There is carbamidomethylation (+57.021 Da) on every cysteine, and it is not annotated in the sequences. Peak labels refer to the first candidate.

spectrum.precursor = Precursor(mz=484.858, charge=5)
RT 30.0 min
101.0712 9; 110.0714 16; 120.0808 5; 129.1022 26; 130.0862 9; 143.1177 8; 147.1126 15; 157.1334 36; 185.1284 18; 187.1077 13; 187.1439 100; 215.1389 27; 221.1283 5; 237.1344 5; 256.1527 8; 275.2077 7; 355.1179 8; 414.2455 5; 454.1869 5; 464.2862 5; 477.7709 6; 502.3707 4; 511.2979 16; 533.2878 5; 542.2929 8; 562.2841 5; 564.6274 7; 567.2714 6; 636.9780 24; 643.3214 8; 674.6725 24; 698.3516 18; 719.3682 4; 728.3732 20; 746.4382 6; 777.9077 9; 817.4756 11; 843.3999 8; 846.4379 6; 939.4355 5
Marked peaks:
147.1126,y(1) +K
275.2077,y(2) +K
502.3707,y(4) +KV
746.4382,y(6) +ED
817.4756,y(7) +A
477.7709,y(8)^2 +H
542.2929,y(9)^2 +E
643.3214,y(11)^2 +SD
728.3732,y(13)^2 +GI
777.9077,y(14)^2 +V
846.4379,y(15)^2 +H
564.6274,y(15)^3
636.9780,y(17)^3 +GC
674.6725,y(18)^3 +L
698.3516,y(19)^3 +A
215.1389,b(2) +TL
129.1022,y(1)-18
130.0862,y(1)-17
533.2878,y(9)-18^2
719.3682,y(13)-18^2
187.1439,a(2)
157.1334,LA-28 internal
185.1284,LA internal
237.1344,HV internal
355.1179,GCH internal
454.1869,GCHV internal
110.0714,H immonium
Peptide: TLLALGCHVGISDEHAEDKVKK
Chance of being right: 0.99
PTMs: only the fixed ones
Formula: C104H174N30O34S
Theoretical neutral mass: 2419.2529 Da
Bonds covered: 15 of 21
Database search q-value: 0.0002
Species: Homo sapiens
Order not shown by the fragments: T1-L2, G6-C7, G10-I11, S12-D13, E17-D18, K19-V20

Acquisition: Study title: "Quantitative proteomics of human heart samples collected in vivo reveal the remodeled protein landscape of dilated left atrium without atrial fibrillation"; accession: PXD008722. Taxonomy: Homo sapiens. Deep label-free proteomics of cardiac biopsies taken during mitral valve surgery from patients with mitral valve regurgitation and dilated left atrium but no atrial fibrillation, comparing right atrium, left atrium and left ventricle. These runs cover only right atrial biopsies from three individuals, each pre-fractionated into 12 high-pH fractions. Recorded for this sample: material: right atrium biopsy; clinical group: mitral valve regurgitation; fraction: 10. Peptides were produced with trypsin as the protease. Tandem mass spectra were obtained on Q Exactive by means of HCD fragmentation.